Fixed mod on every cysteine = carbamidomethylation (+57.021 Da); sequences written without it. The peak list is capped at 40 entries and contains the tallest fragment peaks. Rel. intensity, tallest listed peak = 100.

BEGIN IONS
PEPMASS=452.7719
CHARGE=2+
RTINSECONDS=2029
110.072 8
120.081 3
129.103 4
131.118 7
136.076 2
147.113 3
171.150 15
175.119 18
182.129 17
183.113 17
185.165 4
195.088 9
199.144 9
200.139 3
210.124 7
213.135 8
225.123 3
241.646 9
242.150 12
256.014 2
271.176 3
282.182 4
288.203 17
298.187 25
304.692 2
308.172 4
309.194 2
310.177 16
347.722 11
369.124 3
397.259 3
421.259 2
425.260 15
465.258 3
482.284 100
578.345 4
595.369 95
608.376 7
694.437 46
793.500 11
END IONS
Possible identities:
1) [Gln->pyro-Glu]-QVVLGHLR 99%
Molecular formula: C41H69N13O10
Mass error: +0.2 ppm
Matched intensity: 83%
Bond coverage: 7 of 7
Observed mass: 903.529 Da
Annotated peaks:
* 110.072 = imm. H
* 171.150 = internal VV-CO
* 175.119 = y1+
* 183.113 = a2+
* 195.088 = internal GH
* 199.144 = internal VV
* 241.646 = y4++
* 271.176 = y2-NH3+
* 282.182 = a3+
* 288.203 = y2+
* 298.187 = y5++
* 308.172 = internal LGH
* 310.177 = b3+
* 347.722 = y6++
* 397.259 = y7++
* 421.259 = internal LGHL
* 425.260 = y3+
* 465.258 = y4-NH3+
* 482.284 = y4+
* 578.345 = y5-NH3+
* 595.369 = y5+
* 694.437 = y6+
* 793.500 = y7+

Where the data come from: Taxon: Homo sapiens. The fragments were produced by HCD.